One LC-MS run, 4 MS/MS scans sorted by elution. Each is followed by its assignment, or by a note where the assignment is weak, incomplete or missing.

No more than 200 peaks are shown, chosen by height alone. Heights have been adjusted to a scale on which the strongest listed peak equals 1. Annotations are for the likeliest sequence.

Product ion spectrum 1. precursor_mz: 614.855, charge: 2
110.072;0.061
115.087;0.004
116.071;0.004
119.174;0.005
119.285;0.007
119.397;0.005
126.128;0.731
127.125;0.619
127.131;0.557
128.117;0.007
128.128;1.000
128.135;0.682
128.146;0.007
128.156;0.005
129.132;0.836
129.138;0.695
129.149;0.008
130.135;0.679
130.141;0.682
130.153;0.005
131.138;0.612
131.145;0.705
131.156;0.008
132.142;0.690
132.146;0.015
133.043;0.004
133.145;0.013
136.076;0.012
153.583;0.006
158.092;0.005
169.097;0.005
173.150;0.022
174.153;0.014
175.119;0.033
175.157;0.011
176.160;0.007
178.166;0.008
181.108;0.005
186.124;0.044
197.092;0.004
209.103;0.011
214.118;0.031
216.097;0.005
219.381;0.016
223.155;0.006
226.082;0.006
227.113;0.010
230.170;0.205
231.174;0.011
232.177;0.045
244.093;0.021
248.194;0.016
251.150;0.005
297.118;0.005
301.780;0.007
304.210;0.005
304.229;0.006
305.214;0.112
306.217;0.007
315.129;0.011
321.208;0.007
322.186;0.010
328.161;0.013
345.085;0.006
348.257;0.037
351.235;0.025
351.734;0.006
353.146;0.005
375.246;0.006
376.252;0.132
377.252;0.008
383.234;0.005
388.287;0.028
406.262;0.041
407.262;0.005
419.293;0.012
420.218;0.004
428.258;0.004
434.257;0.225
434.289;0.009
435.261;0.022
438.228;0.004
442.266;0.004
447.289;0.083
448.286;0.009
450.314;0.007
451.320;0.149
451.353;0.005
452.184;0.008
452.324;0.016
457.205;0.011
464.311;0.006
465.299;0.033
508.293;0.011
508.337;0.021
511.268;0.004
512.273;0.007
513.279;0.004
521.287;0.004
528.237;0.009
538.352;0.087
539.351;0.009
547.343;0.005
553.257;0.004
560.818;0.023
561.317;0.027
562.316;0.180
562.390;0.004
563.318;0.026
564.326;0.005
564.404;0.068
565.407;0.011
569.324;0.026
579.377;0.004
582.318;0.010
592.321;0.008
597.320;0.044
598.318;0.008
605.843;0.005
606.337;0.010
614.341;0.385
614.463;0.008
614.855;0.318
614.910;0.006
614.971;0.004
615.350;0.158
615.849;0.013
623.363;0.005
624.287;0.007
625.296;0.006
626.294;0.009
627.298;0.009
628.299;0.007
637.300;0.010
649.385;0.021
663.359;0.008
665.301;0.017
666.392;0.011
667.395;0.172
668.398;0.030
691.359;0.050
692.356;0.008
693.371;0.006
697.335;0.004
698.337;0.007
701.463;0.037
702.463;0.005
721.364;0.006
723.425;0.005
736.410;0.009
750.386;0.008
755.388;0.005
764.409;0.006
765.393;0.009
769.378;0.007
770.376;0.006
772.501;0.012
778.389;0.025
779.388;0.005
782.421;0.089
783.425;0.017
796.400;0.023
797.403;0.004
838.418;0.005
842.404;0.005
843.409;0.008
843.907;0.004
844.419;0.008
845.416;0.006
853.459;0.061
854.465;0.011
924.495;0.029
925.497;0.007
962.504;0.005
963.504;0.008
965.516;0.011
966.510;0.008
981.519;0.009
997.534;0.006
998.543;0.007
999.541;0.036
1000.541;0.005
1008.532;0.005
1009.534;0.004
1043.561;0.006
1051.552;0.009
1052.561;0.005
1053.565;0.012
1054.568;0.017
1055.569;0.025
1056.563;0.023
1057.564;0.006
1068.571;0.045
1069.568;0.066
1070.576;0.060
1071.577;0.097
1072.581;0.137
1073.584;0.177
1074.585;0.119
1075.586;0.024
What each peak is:
128.13 reporter
129.13 reporter
126.13 reporter
131.15 reporter
129.14 reporter
132.14 reporter
130.14 reporter
128.14 reporter
130.14 reporter
127.13 reporter
131.14 reporter
127.13 reporter
614.86 parent 2+
451.32 y1
305.21 intact tag
564.40 y2
110.07 imm. H
186.12 a2
701.46 y3
214.12 b2
778.39 b7
665.30 b6
452.32 y1 isotope
132.15 reporter
133.15 reporter
328.16 b3
772.50 y4
457.21 b4
565.41 y2 isotope
508.29 y6 2+
606.34 parent-NH3 2+
434.29 y1-NH3
528.24 b5
750.39 a7
306.22 intact tag isotope
605.84 parent-H2O 2+
702.46 y3 isotope
779.39 b7 isotope
197.09 b2-NH3
442.27 y5-H2O 2+
Sequence: NVNEAHLK[TMTpro] (prob. 0.80)

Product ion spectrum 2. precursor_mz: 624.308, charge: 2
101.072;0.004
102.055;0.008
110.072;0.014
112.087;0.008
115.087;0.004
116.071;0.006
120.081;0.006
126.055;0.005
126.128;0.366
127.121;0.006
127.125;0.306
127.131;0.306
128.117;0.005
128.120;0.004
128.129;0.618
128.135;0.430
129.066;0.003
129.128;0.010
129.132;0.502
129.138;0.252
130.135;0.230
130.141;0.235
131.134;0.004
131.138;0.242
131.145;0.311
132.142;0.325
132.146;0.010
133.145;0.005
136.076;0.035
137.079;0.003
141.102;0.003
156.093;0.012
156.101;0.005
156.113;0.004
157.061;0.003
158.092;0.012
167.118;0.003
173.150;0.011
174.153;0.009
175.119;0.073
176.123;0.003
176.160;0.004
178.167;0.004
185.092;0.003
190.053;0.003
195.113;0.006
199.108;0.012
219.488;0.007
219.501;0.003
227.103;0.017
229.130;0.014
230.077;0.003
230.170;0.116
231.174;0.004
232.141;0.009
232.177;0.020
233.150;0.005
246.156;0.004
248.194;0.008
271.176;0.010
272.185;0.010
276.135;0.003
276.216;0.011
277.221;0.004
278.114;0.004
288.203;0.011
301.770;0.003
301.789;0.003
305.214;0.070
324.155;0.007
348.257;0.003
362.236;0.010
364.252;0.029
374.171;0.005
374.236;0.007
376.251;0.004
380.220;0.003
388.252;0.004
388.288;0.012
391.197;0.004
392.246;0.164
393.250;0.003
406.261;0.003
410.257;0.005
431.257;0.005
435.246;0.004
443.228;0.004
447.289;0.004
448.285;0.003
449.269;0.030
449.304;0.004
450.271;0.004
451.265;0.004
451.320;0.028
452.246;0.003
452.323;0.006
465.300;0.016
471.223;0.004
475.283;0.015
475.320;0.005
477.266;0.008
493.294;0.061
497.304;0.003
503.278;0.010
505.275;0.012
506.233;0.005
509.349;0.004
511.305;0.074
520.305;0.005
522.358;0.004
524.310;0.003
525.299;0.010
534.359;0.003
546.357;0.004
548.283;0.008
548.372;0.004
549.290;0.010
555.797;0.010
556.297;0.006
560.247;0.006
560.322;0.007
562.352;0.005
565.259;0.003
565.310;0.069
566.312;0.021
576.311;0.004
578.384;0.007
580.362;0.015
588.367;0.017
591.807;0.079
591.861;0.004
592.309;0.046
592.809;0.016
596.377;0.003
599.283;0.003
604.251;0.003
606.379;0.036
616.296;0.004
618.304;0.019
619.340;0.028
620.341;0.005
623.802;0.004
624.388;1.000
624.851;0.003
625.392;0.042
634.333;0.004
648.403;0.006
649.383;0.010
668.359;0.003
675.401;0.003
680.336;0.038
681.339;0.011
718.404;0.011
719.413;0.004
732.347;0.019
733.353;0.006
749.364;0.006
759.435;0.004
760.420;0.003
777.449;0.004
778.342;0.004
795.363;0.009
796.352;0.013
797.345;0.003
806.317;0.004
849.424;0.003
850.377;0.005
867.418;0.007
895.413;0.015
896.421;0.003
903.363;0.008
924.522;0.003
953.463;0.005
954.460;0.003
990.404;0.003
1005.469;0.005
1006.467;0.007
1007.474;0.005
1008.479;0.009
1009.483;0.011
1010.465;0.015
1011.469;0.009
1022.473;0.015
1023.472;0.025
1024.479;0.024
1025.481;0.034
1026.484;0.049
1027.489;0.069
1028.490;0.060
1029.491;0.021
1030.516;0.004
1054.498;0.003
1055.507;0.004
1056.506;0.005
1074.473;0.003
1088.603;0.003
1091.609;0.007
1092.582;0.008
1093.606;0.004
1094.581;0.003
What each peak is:
128.13 reporter
129.13 reporter
128.14 reporter
126.13 reporter
132.14 reporter
131.15 reporter
127.13 reporter
127.13 reporter
129.14 reporter
131.14 reporter
130.14 reporter
130.14 reporter
591.81 parent-CH4SO 2+
175.12 y1
305.21 intact tag
565.31 y4
592.31 parent-CH4SO 2+ isotope
680.34 y5
136.08 imm. Y
566.31 y4 isotope
732.35 b4-CH4SO
618.30 b3-CH4SO
592.81 parent-CH4SO 2+ 2nd isotope
895.41 b5-CH4SO
796.35 b4
158.09 y1-NH3
681.34 y5 isotope
288.20 y2
503.28 b2-CH4SO
271.18 y2-NH3
129.13 reporter
132.15 reporter
549.29 y4-NH3 isotope
795.36 y6
548.28 y4-NH3
112.09 imm. R-NH3
127.12 reporter
733.35 b4-CH4SO isotope
133.15 reporter
623.80 parent 2+
131.13 reporter
778.34 b4-H2O
451.27 y3
137.08 imm. Y isotope
896.42 b5-CH4SO isotope
176.12 y1 isotope
452.25 b1
Sequence: [TMTpro]-M[Oxidation]DDNYLR as its M+1 isotope (prob. 0.99)
Chemical formula: C46[13C]7H84N12[15N]2O18S

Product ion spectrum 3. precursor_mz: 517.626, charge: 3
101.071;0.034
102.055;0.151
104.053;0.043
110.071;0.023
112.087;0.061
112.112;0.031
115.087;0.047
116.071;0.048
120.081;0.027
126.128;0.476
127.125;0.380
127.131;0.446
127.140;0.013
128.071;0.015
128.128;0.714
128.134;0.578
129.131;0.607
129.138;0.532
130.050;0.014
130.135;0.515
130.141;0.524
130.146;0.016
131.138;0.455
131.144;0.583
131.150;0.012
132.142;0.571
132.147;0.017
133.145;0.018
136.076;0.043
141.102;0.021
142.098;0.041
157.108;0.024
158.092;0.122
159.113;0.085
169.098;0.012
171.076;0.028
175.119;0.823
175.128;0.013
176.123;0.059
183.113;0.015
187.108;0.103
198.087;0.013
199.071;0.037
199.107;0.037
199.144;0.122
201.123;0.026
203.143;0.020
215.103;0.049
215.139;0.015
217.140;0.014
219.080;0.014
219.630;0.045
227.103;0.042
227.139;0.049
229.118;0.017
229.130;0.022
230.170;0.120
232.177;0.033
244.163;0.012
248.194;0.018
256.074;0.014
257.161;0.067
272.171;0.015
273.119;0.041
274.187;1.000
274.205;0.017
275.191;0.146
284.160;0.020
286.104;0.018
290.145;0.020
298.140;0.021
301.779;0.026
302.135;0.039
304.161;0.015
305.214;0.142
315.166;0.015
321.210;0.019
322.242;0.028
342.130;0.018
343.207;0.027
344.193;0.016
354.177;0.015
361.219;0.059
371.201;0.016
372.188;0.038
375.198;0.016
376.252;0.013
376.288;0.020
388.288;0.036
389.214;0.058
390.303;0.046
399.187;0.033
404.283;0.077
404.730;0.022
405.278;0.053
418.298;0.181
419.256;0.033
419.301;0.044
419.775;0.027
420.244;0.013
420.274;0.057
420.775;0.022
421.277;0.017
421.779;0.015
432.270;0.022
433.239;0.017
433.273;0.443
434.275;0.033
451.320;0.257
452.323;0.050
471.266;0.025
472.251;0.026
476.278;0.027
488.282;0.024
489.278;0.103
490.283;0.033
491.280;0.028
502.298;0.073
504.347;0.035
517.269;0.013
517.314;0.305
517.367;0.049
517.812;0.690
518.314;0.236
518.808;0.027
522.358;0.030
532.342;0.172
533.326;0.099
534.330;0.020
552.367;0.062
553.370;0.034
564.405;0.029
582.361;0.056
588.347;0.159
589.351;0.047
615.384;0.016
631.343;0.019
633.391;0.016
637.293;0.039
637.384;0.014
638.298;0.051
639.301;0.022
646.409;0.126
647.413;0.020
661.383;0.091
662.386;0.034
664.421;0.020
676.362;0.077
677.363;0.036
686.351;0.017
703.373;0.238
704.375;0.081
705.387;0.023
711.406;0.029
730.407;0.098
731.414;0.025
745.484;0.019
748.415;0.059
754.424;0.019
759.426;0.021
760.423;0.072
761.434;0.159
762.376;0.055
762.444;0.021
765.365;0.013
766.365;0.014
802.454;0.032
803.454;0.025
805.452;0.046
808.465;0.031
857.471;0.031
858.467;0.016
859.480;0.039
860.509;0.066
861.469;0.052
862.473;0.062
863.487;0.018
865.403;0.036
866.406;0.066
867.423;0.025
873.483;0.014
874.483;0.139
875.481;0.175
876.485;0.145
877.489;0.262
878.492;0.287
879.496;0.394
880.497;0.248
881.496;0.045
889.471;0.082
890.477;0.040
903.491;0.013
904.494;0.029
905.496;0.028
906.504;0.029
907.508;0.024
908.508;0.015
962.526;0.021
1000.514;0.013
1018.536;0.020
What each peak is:
274.19 y2
175.12 y1
128.13 reporter
129.13 reporter
131.14 reporter
128.13 reporter
132.14 reporter
129.14 reporter
130.14 reporter
130.14 reporter
126.13 reporter
131.14 reporter
127.13 reporter
433.27 b1
127.13 reporter
703.37 y6
532.34 b2
588.35 y5
102.06 imm. E
275.19 y2 isotope
305.21 intact tag
158.09 y1-NH3
489.28 y4
187.11 int. SV
730.41 b4-H2O
661.38 b3
159.11 int. SV-CO
889.47 y8
704.38 y6 isotope
257.16 y2-NH3
112.09 imm. R-NH3
748.42 b4
176.12 y1 isotope
361.22 y3
405.28 a1
215.10 int. VD
589.35 y5 isotope
890.48 y8 isotope
302.14 int. SVD
504.35 a2
101.07 imm. Q
662.39 b3 isotope
434.28 b1 isotope
490.28 y4 isotope
343.21 y3-H2O
472.25 y4-NH3
201.12 int. VE-CO
731.41 b4-H2O isotope
471.27 y4-H2O
157.11 y1-H2O
133.15 reporter
132.15 reporter
686.35 y6-NH3
229.12 int. VE
344.19 y3-NH3
633.39 a3
130.15 reporter
315.17 int. VQS
127.14 reporter
1000.51 y9-H2O
131.15 reporter
169.10 int. SV-H2O
Sequence: [TMTpro]-QVESVDVQSVR as its M+1 isotope (prob. 0.90)
Chemical formula: C59[13C]7H113N17[15N]2O23

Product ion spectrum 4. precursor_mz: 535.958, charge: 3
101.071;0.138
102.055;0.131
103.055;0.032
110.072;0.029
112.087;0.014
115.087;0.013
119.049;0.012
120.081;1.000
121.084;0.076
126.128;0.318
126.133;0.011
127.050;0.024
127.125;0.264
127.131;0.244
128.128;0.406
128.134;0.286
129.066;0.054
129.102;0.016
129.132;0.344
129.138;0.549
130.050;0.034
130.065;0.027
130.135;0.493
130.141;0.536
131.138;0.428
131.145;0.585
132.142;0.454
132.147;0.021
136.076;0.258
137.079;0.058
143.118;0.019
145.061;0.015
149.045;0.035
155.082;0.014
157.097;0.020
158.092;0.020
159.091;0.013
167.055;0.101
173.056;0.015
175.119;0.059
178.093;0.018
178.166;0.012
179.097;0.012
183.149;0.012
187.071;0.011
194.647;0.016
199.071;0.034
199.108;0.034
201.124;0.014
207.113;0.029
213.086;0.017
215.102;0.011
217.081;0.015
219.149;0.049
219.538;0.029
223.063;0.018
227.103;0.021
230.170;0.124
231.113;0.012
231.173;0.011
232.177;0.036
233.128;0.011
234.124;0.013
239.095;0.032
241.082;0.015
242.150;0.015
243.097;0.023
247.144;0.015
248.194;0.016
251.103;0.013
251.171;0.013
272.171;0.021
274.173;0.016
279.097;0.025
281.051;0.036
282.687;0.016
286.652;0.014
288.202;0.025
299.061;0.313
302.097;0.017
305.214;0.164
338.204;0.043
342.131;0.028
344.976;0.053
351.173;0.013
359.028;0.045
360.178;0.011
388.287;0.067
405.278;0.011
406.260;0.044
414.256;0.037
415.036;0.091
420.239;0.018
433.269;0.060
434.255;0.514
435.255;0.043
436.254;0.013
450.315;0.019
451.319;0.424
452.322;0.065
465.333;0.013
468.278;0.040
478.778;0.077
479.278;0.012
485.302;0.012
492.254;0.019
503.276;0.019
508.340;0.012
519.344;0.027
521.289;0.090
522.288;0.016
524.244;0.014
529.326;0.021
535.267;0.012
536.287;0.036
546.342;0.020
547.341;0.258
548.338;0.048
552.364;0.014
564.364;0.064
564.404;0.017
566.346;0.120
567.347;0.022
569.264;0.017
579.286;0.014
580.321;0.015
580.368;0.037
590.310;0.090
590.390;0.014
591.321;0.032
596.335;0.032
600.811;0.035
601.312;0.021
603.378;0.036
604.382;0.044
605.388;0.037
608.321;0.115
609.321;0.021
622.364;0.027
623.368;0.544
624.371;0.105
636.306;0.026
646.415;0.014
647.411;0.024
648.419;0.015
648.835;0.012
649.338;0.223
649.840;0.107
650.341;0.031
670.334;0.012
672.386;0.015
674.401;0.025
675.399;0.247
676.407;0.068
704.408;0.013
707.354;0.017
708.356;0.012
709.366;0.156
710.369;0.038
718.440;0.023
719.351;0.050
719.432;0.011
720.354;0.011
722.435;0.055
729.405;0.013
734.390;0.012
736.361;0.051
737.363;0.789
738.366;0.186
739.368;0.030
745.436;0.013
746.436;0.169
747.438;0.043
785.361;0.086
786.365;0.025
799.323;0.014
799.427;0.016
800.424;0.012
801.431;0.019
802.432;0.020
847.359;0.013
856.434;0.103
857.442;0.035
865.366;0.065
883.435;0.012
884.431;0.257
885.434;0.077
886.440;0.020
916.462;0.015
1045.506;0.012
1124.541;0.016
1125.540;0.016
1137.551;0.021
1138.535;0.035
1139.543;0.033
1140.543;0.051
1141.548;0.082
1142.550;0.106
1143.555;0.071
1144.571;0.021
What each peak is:
120.08 imm. F
737.36 b4
131.15 reporter
129.14 reporter
623.37 y3
130.14 reporter
434.26 b1
130.14 reporter
132.14 reporter
131.14 reporter
451.32 y1
128.13 reporter
129.13 reporter
126.13 reporter
128.13 reporter
127.13 reporter
884.43 b5
127.13 reporter
738.37 b4 isotope
305.21 intact tag
709.37 a4
102.06 imm. E
566.35 y2
608.32 b3
624.37 y3 isotope
856.43 a5
590.31 b3-H2O
521.29 b2
885.43 b5 isotope
121.08 imm. F isotope
452.32 y1 isotope
722.44 y4
719.35 b4-H2O
219.15 int. FV-CO
548.34 y2-H2O
406.26 a1
435.26 b1 isotope
710.37 a4 isotope
857.44 a5 isotope
199.07 int. SE-H2O
739.37 b4 2nd isotope
567.35 y2 isotope
132.15 reporter
609.32 b3 isotope
157.10 int. VG
886.44 b5 2nd isotope
503.28 b2-H2O
522.29 b2 isotope
129.10 int. VG-CO
580.32 a3
145.06 int. GD-CO
217.08 int. SE
247.14 int. FV
173.06 int. GD
126.13 reporter
720.35 b4-H2O isotope
Sequence: [TMTpro]-ESSEFVGDK[TMTpro] (prob. 0.99)
Chemical formula: C58[13C]14H114N12[15N]4O24

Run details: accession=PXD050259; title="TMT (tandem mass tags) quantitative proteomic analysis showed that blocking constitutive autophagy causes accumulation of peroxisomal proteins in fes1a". The sample was obtained from Arabidopsis thaliana. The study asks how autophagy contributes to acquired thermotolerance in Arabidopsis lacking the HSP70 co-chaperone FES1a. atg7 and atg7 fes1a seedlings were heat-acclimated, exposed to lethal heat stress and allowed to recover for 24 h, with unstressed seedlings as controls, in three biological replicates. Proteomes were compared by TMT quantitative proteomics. Recorded for this sample: material: seedlings; medium: MS solid medium. Digestion: trypsin. Acquired on Q Exactive HF with HCD.